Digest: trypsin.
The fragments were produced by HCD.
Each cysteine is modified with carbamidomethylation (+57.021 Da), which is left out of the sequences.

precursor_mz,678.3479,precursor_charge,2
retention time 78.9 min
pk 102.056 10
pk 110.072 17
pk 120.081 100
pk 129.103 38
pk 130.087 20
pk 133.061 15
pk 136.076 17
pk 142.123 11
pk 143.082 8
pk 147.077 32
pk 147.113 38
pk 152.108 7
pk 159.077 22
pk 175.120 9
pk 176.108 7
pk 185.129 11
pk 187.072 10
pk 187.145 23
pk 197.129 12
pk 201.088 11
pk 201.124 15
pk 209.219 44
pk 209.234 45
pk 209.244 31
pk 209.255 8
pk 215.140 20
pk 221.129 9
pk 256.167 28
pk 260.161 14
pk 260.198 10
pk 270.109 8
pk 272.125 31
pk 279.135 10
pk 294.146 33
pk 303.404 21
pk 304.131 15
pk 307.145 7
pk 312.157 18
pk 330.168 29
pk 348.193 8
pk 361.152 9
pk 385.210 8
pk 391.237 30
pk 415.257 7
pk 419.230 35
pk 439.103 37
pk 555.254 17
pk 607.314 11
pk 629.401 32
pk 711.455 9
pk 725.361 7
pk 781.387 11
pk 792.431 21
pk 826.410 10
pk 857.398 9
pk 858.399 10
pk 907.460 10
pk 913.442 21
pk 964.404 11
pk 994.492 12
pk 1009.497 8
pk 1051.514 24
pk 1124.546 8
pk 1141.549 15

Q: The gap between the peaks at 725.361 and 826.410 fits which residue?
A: The gap equals 101.049 and corresponds to threonine (T), which has a residue mass of 101.048.

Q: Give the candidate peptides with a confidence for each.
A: LTDLSTGIHGEVN, very strong, 99%

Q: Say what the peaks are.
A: [(330.168, "b3+"), (187.145, "a2+"), (913.442, "y9+"), (215.140, "b2+"), (312.157, "b3-H2O+"), (555.254, "y5+"), (110.072, "immonium H"), (1141.549, "y11+"), (133.061, "y1+"), (197.129, "b2-H2O+"), (826.410, "y8+"), (102.056, "immonium E"), (1009.497, "y10-NH3+"), (725.361, "y7+")]

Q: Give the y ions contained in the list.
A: y1, y5, y7, y8, y9 and y11.

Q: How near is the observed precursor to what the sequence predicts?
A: Against the calculated m/z of 678.3437, the error is +6.2 ppm.